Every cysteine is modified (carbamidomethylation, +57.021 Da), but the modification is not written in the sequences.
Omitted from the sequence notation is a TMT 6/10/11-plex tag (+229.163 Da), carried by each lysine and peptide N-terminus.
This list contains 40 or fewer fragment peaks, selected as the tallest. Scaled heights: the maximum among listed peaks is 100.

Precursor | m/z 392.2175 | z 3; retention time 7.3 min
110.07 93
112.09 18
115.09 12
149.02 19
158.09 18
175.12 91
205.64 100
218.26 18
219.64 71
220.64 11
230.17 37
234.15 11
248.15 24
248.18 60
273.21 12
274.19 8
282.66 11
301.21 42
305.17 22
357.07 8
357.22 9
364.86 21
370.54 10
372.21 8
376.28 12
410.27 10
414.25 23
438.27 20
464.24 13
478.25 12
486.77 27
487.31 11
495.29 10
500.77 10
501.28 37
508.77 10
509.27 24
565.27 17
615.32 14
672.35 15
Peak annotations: 175.12 [y1 +R], 495.29 [b2 +HQ], 248.15 [b2^2+], 305.17 [b4^2+ +GG], 500.77 [b7^2+ +LFM], 158.09 [y1-17], 110.07 [Imm-H], 112.09 [Imm-R-17], 230.17 [cleaved tag]
Top hit: HQGGLFMR
Certainty: medium, 80%
Competing matches: something else, very low, 20%

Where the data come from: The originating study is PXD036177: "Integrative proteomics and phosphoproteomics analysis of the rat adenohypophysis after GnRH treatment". This sample is of Rattus norvegicus origin. Protein cleavage by trypsin. Data were collected with HCD fragmentation on Q Exactive HF.